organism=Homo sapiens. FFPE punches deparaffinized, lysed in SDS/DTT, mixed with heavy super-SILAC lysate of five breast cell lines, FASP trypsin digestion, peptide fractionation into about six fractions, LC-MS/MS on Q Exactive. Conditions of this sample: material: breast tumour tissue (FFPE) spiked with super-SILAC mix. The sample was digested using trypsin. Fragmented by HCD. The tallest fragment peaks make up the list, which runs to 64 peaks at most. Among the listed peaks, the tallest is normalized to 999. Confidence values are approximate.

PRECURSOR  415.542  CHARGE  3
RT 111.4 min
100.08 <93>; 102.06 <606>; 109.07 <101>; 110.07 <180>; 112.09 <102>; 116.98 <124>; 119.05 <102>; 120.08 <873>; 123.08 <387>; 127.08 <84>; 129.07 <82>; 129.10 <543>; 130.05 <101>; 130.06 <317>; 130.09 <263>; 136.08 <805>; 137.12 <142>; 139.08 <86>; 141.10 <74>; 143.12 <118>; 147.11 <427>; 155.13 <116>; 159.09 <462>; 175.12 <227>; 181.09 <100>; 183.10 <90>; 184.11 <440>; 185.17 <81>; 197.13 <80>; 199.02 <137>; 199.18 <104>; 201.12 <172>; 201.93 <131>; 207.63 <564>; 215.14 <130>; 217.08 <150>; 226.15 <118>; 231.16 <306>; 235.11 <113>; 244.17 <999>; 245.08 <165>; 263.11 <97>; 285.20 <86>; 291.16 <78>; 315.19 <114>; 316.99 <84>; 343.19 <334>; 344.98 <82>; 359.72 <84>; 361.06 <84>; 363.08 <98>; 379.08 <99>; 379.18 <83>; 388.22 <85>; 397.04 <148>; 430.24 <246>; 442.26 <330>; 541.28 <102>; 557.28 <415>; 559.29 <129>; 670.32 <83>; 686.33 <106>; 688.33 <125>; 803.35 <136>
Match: RWVDEEWPK
ID confidence: confident
Could also be: none close
Molecular formula: C58H81N15O16
Explained intensity: 42%
Precursor neutral mass: 1243.604 Da
Residues the ladder does not order: R1-W2
Labelled peaks: immonium E = 102.06 | immonium R-NH3 = 112.09 | y1-H2O = 129.10 | y1-NH3 = 130.09 | y1 = 147.11 | immonium W = 159.09 | y2-H2O = 226.15 | y2 = 244.17 | a2 = 315.19 | b2 = 343.19 | y3 = 430.24 | b3 = 442.26 | y4-H2O = 541.28 | b4 = 557.28 | y4 = 559.29 | y5-H2O = 670.32 | b5 = 686.33 | y5 = 688.33 | y6 = 803.35